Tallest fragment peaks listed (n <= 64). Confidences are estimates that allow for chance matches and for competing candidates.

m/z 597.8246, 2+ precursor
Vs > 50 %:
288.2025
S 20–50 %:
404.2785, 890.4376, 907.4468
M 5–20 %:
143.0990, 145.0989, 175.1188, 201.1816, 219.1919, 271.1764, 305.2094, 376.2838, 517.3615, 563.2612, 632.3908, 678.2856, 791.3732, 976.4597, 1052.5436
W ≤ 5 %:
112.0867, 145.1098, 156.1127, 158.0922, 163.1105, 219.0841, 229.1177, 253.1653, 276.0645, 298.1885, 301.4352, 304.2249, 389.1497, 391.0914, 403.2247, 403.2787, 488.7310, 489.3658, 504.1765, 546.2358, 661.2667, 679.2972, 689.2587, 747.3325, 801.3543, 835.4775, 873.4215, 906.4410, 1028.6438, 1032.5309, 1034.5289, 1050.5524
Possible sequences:
1) (itraq8)-VLDC(cam)DLR | 98%
Modified residues: an iTRAQ 8-plex tag on the N-terminus and carbamidomethylation on C4; Molecular formula: C43[13C]7H87N14[15N]O16S; Intensity explained: 68%; Cleavages seen: 6 of 6; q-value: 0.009; Precursor neutral mass: 1193.635 Da
Fragment matches:
y1+ +R 175.12
y2+ +L 288.20
y3+ +D 403.22
y4+ +C(cam) 563.26
y5+ +D 678.29
y6+ +L 791.37
b1+ +(itraq8)-V 404.28
b2+ +L 517.36
b3+ +D 632.39
b5+ +C(cam)D 907.45
y1-NH3+ 158.09
y2-NH3+ 271.18
y4-NH3+ 546.24
y5-NH3+ 661.27
a1+ 376.28
a2+ 489.37
internal-LD 229.12
internal-DC(cam) 276.06
internal-LDC(cam) 389.15
internal-DC(cam)D 391.09
internal-LDC(cam)D 504.18
R-NH3 immonium 112.09
cleaved tag 305.21

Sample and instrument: The biological source of the sample is Penaeus vannamei. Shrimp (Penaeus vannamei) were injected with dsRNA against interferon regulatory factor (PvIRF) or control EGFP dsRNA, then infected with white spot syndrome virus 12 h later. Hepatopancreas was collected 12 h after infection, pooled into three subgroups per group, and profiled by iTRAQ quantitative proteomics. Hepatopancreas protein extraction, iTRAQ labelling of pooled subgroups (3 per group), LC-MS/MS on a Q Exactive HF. Recorded for this sample: material: hepatopancreas; treatment: white spot syndrome virus infection; time: 12 h post infection. Digestion was done with trypsin. Source instrument: Q Exactive HF.